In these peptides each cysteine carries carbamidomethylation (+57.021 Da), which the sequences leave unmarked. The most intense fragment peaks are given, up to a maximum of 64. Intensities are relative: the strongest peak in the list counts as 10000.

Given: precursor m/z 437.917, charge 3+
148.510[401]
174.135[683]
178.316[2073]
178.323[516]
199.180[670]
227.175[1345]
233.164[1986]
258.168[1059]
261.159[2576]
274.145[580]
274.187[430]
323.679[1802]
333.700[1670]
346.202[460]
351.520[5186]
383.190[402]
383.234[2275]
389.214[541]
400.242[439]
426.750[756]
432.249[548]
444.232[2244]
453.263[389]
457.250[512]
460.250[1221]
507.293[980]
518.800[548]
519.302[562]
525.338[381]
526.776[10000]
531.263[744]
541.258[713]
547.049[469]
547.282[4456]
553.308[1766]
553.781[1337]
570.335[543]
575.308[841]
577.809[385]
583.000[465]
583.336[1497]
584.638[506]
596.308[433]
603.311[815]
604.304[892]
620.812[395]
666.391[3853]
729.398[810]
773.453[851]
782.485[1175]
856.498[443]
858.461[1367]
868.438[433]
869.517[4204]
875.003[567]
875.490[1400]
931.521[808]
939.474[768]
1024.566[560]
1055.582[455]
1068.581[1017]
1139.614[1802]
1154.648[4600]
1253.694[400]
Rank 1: RAPDLLVSADVR (0.99)
Molecular formula: C56H98N18O18
Share of listed intensity explained: 49%
Precursor neutral mass: 1310.729 Da
Order not shown by the fragments: P3-D4
Peak labels: 274.187 -> y2, 389.214 -> y3, 460.250 -> y4, 547.282 -> y5, 274.145 -> y5++, 323.679 -> y6++, 258.168 -> z2, 444.232 -> z4, 531.263 -> z5, 856.498 -> z8, 1068.581 -> z10, 1139.614 -> z11, 553.308 -> b5, 666.391 -> b6, 333.700 -> b6++, 383.234 -> b7++, 426.750 -> b8++, 174.135 -> c1, 457.250 -> c4, 570.335 -> c5, 782.485 -> c7, 869.517 -> c8, 1055.582 -> c10, 1154.648 -> c11, 453.263 -> b9-H2O++, 199.180 -> int. LL-CO, 227.175 -> int. LL

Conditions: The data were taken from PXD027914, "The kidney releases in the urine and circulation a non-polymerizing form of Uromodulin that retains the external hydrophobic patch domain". The proteins underwent trypsin digestion. Which fragmentation method? EThcD.